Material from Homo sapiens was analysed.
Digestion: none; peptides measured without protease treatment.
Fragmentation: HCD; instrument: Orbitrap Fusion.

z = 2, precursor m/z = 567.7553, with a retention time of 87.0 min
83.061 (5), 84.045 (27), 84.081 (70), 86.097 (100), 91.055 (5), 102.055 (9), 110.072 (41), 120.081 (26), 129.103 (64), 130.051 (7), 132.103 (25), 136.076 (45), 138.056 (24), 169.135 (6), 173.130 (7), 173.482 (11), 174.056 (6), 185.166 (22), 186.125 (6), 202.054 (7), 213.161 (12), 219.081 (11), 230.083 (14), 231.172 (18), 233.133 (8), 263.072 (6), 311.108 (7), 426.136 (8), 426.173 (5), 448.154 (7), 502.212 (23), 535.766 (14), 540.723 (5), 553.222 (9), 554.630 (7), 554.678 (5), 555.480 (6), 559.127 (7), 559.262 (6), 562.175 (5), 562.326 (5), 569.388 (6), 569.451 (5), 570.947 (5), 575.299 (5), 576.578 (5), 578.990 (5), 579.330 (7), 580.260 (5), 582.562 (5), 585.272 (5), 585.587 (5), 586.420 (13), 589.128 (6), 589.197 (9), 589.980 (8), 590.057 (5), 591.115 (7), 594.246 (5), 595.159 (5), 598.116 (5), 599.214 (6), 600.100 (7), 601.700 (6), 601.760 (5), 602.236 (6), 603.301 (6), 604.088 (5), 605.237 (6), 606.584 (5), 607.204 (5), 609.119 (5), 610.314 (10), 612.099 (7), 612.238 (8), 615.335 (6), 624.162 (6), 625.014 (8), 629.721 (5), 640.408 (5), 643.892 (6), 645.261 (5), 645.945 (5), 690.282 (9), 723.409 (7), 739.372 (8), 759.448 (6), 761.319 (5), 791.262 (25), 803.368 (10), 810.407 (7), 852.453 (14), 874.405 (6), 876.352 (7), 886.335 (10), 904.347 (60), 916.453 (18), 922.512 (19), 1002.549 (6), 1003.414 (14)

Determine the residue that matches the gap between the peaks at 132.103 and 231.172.
Taking the difference yields 99.069, in agreement with valine (V), residue mass 99.068.

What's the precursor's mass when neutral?
M = (m/z − 1.00728) × 2 = 1133.496 Da.

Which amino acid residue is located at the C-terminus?
Residue: leucine or isoleucine (L/I).

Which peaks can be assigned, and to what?
imm L/I = 86.097, b7 = 904.347, imm Y = 136.076, y1 = 132.103, b6 = 791.262, y2 = 231.172, b8 = 1003.414, y2-18 = 213.161, b7-18 = 886.335, b3 = 426.136, b5-64 = 612.238, b2 = 311.108, a7 = 876.352

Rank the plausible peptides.
YM(ox)DSYDIVL
Probability correct: 99%